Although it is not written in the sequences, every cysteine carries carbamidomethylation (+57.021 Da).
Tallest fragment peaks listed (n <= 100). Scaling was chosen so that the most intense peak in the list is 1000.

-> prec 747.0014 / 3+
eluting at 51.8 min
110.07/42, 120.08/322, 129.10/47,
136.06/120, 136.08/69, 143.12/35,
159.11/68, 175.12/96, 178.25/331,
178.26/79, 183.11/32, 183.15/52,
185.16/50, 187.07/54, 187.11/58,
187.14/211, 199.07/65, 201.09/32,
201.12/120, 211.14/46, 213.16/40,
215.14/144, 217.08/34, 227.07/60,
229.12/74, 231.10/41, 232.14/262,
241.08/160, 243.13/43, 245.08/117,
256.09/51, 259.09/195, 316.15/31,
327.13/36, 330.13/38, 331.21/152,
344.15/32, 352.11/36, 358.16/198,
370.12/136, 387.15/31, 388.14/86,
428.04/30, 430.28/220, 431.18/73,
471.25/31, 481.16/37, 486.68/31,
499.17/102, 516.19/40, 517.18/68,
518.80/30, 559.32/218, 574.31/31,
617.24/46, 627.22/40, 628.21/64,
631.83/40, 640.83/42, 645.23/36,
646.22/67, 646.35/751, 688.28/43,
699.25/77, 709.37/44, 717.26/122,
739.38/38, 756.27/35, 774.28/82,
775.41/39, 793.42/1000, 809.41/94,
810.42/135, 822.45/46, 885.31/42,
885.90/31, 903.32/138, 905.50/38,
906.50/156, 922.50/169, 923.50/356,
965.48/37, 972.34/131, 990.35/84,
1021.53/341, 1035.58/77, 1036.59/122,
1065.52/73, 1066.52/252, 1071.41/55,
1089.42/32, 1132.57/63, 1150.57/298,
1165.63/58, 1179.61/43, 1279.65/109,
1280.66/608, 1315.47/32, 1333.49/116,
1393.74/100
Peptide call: EEEEEAGESVEDIFSEVVGR
Conf.: confident, 99%
Close rivals: nothing close
Chemical formula: C93H143N23O41; Monoisotopic mass: 2237.9812 Da; Precursor mass error: +0.5 ppm; Cleavages seen: 18 of 19; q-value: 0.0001; Species: Homo sapiens; Measured neutral mass: 2237.982 Da; Stretches of unproven order: none
Ions assigned: immonium F (120.08), int SV-CO (159.11), y1 (175.12), int GE (187.07), int SV (187.11), int ES-H2O (199.07), int EA (201.09), int VE-CO (201.12), int ES (217.08), int ED-H2O (227.07), int VE (229.12), a2 (231.10), y2 (232.14), b2-H2O (241.08), int ED (245.08), b2 (259.09), int ESV (316.15), int EEA (330.13), y3 (331.21), int VED (344.15), int EDI (358.16), b3-H2O (370.12), int EEAG (387.15), b3 (388.14), y4 (430.28), int SVED (431.18), b4-H2O (499.17), b4 (517.18), y5 (559.32), b5-H2O (628.21), b5 (646.22), y6 (646.35), b6-H2O (699.25), b6 (717.26), b7-H2O (756.27), b7 (774.28), y7-H2O (775.41), y7 (793.42), b8-H2O (885.31), b8 (903.32), y8 (906.50), b9-H2O (972.34), b9 (990.35), y9 (1021.53), b10-H2O (1071.41), b10 (1089.42), y10-H2O (1132.57), y10 (1150.57), b12-H2O (1315.47), b12 (1333.49)

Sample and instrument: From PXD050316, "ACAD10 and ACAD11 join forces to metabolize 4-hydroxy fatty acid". The specimen is from Homo sapiens. Conditions of this sample: material: cell lysate affinity pull-down; extract: anti-HA pull-down. Enzymatic digestion was performed using trypsin. Acquisition: HCD on Orbitrap Fusion Lumos.